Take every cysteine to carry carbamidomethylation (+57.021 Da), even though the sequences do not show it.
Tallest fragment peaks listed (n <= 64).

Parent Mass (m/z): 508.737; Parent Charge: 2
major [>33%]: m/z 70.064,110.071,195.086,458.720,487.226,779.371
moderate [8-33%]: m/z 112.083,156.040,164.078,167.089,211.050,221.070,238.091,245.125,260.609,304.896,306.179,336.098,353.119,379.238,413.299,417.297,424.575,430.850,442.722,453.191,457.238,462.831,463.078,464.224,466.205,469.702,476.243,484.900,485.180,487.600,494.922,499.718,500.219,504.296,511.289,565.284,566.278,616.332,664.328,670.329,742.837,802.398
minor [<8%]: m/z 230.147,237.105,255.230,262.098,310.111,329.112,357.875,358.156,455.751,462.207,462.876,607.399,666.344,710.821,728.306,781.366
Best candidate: [+43.0058]-GHDVTAMSR, 0.75; something else, 0.25
Measured neutral mass: 1015.459 Da
Peak identities:
ion	m/z
H immonium	110.07
b2	238.09
y2-17	245.13
b3	353.12
y8^2	458.72
y4	464.22
prec-18^2	499.72
prec-17^2	500.22
y5	565.28
y7	779.37

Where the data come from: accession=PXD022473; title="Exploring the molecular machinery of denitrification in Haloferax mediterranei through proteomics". Sampled organism(s): Haloferax mediterranei ATCC 33500. Sample conditions: strain: R-4 (ATCC 33500); material: membrane fraction (detergent micelles); genotype: wild type; treatment: anaerobic with 50 mM nitrate (denitrifying); time: 6 days anaerobic incubation; medium: 20% salt water with 0.5% yeast extract; extract: Triton X-100 solubilised membrane proteins; method: reversed-phase peptide LC, positive ESI QTOF, Auto MS/MS. Protein cleavage by trypsin. The fragments were produced by CID.